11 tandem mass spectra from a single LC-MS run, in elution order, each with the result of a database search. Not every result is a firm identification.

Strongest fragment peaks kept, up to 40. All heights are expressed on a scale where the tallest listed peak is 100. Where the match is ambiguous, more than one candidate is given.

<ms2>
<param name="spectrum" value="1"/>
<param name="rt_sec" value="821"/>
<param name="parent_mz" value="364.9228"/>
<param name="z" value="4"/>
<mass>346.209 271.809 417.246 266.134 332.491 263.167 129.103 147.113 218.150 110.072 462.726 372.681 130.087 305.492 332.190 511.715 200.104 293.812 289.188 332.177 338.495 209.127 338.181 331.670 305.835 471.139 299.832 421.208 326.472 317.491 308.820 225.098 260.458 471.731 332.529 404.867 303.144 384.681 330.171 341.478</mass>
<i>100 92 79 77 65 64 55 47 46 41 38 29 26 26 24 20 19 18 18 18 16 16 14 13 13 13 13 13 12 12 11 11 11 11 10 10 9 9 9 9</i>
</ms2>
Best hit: KSHHANS[Phospho]PTAGAAK (more likely than not, 80%) / KS[Phospho]HHANSPTAGAAK (less likely, 20%)
Localization is not certain.
What each peak is, taking the likeliest candidate:
346.209,y4+
417.246,y5+
129.103,y1-H2O+
147.113,y1+
218.150,y2+
110.072,immonium H
372.681,b7-H3PO4++
130.087,y1-NH3+
511.715,b9-H2O++
200.104,AGA internal
289.188,y3+
209.127,y5++
421.208,b8-H3PO4++
471.731,b9-H3PO4++

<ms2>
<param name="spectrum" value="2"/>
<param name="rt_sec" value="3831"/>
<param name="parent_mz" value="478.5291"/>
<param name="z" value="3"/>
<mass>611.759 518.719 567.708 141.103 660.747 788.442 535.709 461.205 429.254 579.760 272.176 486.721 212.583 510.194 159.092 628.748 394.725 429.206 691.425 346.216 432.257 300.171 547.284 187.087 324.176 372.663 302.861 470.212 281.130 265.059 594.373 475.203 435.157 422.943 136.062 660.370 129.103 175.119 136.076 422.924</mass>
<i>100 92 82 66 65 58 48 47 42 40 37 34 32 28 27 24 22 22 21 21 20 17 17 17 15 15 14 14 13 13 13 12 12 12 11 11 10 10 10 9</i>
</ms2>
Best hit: LWDVRDS[Phospho]M[Oxidation]C[Carbamidomethyl]R (highly likely, 90%)
What each peak is:
611.759,y9-H3PO4++
518.719,y8-H3PO4++
567.708,y8++
660.747,y9++
535.709,y8-CH4SO++
461.205,y7-H3PO4++
272.176,a2+
510.194,y7++
159.092,immonium W
628.748,y9-CH4SO++
300.171,b2+
175.119,y1+

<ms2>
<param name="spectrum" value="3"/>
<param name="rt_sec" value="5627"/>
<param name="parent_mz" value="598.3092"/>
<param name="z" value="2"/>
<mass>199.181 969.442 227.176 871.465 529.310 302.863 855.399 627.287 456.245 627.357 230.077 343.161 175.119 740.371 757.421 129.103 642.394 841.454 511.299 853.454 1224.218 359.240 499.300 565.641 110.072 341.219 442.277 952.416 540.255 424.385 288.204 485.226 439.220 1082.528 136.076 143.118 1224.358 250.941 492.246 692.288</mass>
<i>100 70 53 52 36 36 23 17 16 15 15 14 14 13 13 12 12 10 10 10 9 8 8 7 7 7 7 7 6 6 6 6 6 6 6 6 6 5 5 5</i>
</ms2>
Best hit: LLNDIST[Phospho]ALR (almost certain, 98%)
What each peak is:
199.181,a2+
969.442,y8+
227.176,b2+
871.465,y8-H3PO4+
529.310,y5-H3PO4+
855.399,y7+
627.287,y5+
456.245,b4+
230.077,ND internal
343.161,LND internal
175.119,y1+
740.371,y6+
757.421,y7-H3PO4+
642.394,y6-H3PO4+
359.240,y3+
341.219,b3+
442.277,y4-H3PO4+
952.416,y8-NH3+
540.255,y4+
288.204,y2+
485.226,y8++
439.220,b4-NH3+
1082.528,y9+

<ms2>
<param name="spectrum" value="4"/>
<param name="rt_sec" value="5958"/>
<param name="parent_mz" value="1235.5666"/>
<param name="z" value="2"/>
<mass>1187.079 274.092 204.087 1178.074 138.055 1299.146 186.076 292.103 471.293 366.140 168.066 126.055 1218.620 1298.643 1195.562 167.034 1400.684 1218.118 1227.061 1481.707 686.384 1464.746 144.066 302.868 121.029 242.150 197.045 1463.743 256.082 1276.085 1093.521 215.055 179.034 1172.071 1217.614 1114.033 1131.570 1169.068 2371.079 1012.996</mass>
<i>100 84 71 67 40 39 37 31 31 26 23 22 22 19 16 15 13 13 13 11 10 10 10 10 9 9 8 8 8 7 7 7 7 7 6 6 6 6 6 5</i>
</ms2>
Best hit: KYSS[Phospho]C[Carbamidomethyl]STIFLDDSTVSQPNLK (less likely, 15%) / KYSSC[Carbamidomethyl]S[Phospho]TIFLDDSTVSQPNLK (less likely, 10%) / KYS[Phospho]SC[Carbamidomethyl]STIFLDDSTVSQPNLK (less likely, 10%) / KYSSC[Carbamidomethyl]ST[Phospho]IFLDDSTVSQPNLK (less likely, 10%)
Localization is not certain.
What each peak is, taking the likeliest candidate:
471.293,y4+
1298.643,y12-H2O+
1227.061,parent-NH3++
686.384,y6+
1464.746,y13+ M+1
1463.743,y13+

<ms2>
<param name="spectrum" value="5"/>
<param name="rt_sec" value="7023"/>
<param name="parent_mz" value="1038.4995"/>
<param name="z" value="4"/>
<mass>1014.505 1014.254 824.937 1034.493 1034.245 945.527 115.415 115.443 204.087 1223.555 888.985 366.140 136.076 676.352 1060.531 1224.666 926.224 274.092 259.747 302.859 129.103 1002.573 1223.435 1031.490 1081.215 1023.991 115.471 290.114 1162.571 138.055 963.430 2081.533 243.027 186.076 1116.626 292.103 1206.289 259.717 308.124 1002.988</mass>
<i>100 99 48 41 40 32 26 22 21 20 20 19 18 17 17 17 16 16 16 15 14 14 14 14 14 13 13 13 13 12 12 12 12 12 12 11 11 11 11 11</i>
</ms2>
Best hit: GSYMEVEDNRS[Phospho]QVETDDLILKPGVVHVIDVDRGEEK (about even, 40%) / GSYMEVEDNRSQVET[Phospho]DDLILKPGVVHVIDVDRGEEK (less likely, 20%)
Localization is not certain.
What each peak is, taking the likeliest candidate:
824.937,y15++
1034.493,parent-NH3++++ M+1
1034.245,parent-NH3++++
945.527,y17++
888.985,y16++
136.076,immonium Y
1060.531,y9+
129.103,y1-H2O+
290.114,b3-H2O+
308.124,b3+

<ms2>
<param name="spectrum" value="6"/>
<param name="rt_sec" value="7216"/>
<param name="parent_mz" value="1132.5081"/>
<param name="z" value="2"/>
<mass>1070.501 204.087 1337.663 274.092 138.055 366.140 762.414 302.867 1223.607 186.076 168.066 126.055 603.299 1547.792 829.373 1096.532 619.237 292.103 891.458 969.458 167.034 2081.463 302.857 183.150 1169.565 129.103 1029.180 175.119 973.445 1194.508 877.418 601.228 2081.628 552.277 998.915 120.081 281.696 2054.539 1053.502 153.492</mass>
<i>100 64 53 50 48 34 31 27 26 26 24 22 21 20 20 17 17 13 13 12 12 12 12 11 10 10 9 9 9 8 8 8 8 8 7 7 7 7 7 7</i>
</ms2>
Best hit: ES[Phospho]GTDFPIPAVPPGTDPETEK (about even, 50%) / ESGT[Phospho]DFPIPAVPPGTDPETEK (about even, 40%)
Localization is not certain.
What each peak is, taking the likeliest candidate:
1070.501,y10+
1337.663,y13+
603.299,y5+
1547.792,y15+
829.373,b8-H3PO4+
1096.532,b11-H3PO4+
619.237,b6-H3PO4+
1169.565,y11+
129.103,y1-H2O+
973.445,y9+
1194.508,b11+
120.081,immonium F

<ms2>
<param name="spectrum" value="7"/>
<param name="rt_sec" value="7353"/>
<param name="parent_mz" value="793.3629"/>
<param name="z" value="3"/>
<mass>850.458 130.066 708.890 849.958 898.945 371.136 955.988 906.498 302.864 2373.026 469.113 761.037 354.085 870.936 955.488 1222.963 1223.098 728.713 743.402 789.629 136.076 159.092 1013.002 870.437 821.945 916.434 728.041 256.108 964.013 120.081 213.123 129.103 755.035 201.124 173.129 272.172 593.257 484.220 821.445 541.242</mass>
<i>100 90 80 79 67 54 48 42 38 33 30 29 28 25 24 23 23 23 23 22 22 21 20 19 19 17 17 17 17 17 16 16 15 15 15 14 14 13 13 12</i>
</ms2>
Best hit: S[Phospho]WDLGGVS[Phospho]PPRPTPALGPGSNR (more likely than not, 80%) / S[Phospho]WDLGGVSPPRPTPALGPGS[Phospho]NR (less likely, 5%)
Localization is not certain.
What each peak is, taking the likeliest candidate:
850.458,y9-H2O+
708.890,y14++
849.958,y18-H3PO4++
898.945,y18++
371.136,b3-H3PO4+
955.988,y19++ M+1
906.498,y19-H3PO4++
469.113,b3+
354.085,b2+
870.936,y17++ M+1
955.488,y19++
743.402,y15-H3PO4++
159.092,immonium W
1013.002,y20++
870.437,y17++
821.945,y17-H3PO4++ M+1
256.108,b2-H3PO4+
964.013,y20-H3PO4++
484.220,b4-H3PO4+
821.445,y17-H3PO4++
541.242,b5-H3PO4+

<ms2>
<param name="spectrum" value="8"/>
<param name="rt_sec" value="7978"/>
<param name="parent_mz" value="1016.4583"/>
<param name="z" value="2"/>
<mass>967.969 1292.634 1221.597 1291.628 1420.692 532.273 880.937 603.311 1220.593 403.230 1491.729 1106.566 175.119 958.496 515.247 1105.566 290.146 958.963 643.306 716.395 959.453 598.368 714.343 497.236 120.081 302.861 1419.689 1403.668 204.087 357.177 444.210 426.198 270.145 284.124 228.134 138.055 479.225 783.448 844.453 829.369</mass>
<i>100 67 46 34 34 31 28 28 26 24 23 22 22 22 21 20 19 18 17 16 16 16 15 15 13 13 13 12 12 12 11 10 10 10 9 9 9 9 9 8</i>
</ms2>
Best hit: SSLS[Phospho]SAQADFNQLAELDR (about even, 50%) / S[Phospho]SLSSAQADFNQLAELDR (less likely, 25%) / SS[Phospho]LSSAQADFNQLAELDR (less likely, 20%)
Localization is not certain.
What each peak is, taking the likeliest candidate:
1291.628,y11+
532.273,y4+
603.311,y5+
1220.593,y10+
403.230,y3+
1106.566,y9+ M+1
175.119,y1+
958.496,y8+
515.247,b6-H3PO4+
1105.566,y9+
290.146,y2+
643.306,b7-H3PO4+
716.395,y6+
714.343,b8-H3PO4+
120.081,immonium F
1419.689,y12+
357.177,b4-H3PO4+
444.210,b5-H3PO4+
270.145,b3-H2O+
844.453,y7+
829.369,b9-H3PO4+

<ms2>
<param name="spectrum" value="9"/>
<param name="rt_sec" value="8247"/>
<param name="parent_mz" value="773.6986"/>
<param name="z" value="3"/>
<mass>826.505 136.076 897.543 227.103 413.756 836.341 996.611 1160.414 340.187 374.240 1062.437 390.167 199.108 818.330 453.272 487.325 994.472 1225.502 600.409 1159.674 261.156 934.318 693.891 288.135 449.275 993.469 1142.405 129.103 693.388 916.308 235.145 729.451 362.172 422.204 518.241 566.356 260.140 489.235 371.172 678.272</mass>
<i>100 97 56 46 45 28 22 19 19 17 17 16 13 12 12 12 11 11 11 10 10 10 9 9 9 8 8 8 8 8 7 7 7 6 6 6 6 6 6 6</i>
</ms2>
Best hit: TWT[Phospho]FC[Carbamidomethyl]GTPEYVAPEIILNK (more likely than not, 70%) / TWTFC[Carbamidomethyl]GT[Phospho]PEYVAPEIILNK (less likely, 20%) / T[Phospho]WTFC[Carbamidomethyl]GTPEYVAPEIILNK (less likely, 10%)
Localization is not certain.
What each peak is, taking the likeliest candidate:
826.505,y7+
136.076,immonium Y
897.543,y8+
227.103,PE internal
413.756,y7++
836.341,b7-H3PO4+
996.611,y9+
1160.414,b9+
340.187,PEI internal
374.240,y3+
1062.437,b9-H3PO4+
390.167,PEY internal
199.108,TP internal
453.272,PEII internal
487.325,y4+
1225.502,b10-H3PO4+
600.409,y5+
1159.674,y10+
261.156,y2+
934.318,b7+
693.891,y12++ M+1
288.135,b2+
449.275,y8++
1142.405,b9-H2O+
129.103,y1-H2O+
693.388,y12++
916.308,b7-H2O+
729.451,y6+
518.241,b4-H3PO4+
566.356,PEIIL internal
260.140,a2+
489.235,PEYV internal
371.172,b3-H3PO4+
678.272,b5-H3PO4+

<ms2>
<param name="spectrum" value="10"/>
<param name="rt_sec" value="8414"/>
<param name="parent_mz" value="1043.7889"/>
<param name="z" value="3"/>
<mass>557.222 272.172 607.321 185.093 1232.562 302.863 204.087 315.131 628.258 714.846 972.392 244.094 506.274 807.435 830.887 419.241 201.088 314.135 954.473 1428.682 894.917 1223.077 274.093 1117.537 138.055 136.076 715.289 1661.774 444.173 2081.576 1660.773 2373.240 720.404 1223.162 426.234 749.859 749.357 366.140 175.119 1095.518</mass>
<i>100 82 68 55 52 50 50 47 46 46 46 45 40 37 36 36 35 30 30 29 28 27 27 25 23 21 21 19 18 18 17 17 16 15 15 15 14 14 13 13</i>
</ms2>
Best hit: [Acetyl]-AAENEASQESALGAYS[Phospho]PVDYM[Oxidation]SITSFPR (almost certain, 99%)
What each peak is:
557.222,b5+
272.172,y2+
607.321,y5+
185.093,b2+
1232.562,y10+
315.131,AEN internal
628.258,b6+
714.846,y12++
972.392,b9+
244.094,EN internal
506.274,y4+
807.435,y7+
830.887,y14-H3PO4++
419.241,y3+
201.088,AE internal
314.135,b3+
954.473,y8+
1428.682,y12+
894.917,y16-H3PO4++
1117.537,y9+
136.076,immonium Y
715.289,b7+
1661.774,y14-H3PO4+ M+1
444.173,AENE internal
1660.773,y14-H3PO4+
720.404,y6+
749.859,y13-H3PO4++ M+1
749.357,y13-H3PO4++
175.119,y1+

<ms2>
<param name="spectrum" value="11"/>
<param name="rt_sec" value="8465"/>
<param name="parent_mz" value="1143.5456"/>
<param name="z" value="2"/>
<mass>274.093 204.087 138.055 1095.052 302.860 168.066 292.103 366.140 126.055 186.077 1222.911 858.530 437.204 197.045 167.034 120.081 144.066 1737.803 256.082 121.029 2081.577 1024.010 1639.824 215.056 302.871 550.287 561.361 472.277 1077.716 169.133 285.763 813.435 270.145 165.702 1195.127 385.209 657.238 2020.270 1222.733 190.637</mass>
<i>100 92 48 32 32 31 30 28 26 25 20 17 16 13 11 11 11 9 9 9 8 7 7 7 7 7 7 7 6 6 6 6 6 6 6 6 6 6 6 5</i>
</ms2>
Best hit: [Gln->pyro-Glu]-QEPVITDSYSGST[Phospho]PSITSLIK (less likely, 20%) / [Gln->pyro-Glu]-QEPVITDSY[Phospho]SGSTPSITSLIK (less likely, 15%) / [Gln->pyro-Glu]-QEPVITDSYSGS[Phospho]TPSITSLIK (less likely, 10%) / [Gln->pyro-Glu]-QEPVITDSYS[Phospho]GSTPSITSLIK (less likely, 5%)
Localization is not certain.
What each peak is, taking the likeliest candidate:
858.530,y8+
437.204,b4+
550.287,b5+
561.361,y5+

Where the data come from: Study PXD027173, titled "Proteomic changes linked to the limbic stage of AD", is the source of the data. Sample species: Homo sapiens. Cryostat sections lysed in SDS/DTT, alkylated, ethanol precipitated; lysines chemically acetylated with NAS-d3 for global/acetylome, or Fe(III)-IMAC phosphopeptide enrichment; tryptic digestion; nanoLC C18 on Q Exactive HF-X, top20 or top15 DDA. Digestion protease: trypsin. Fragment ions were generated by HCD.